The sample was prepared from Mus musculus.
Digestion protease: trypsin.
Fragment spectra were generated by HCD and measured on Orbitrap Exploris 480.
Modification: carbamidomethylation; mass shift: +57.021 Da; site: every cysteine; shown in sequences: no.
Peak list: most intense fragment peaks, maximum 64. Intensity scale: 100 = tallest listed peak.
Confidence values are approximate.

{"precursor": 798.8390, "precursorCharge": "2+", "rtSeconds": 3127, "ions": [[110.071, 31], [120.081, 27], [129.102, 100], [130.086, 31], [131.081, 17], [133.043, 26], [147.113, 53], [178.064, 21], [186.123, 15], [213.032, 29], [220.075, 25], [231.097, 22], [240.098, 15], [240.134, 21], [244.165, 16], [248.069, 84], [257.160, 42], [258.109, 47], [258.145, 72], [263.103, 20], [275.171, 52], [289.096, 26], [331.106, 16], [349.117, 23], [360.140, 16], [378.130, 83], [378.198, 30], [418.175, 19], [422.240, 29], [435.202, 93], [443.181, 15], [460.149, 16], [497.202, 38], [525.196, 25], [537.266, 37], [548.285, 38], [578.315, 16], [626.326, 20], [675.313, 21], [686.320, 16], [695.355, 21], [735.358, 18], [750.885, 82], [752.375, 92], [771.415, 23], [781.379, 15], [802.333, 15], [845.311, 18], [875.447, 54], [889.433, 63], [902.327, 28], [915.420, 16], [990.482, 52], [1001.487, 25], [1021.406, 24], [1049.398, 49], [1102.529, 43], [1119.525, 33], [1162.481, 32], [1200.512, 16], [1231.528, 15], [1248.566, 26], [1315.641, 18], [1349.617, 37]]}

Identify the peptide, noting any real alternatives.
SCTEETHGFICQK
Reliability: very strong

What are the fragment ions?
129.102 → y1-H2O
435.202 → y3
752.375 → y6
248.069 → b2
258.145 → y2-NH3
889.433 → y7
147.113 → y1
990.482 → y8
275.171 → y2
1049.398 → b9
257.160 → y2-H2O
548.285 → y4
497.202 → internal EETH
1349.617 → y11
1119.525 → y9
1162.481 → b10
130.086 → y1-NH3
110.071 → Imm-H
902.327 → b8
120.081 → Imm-F
133.043 → Imm-C(cam)
1248.566 → y10
289.096 → internal CQ
220.075 → a2
1021.406 → a9
349.117 → b3
231.097 → internal TE
675.313 → y11^2+
695.355 → y5
418.175 → y3-NH3
845.311 → b7
460.149 → b4-H2O
331.106 → b3-H2O
360.140 → internal TEE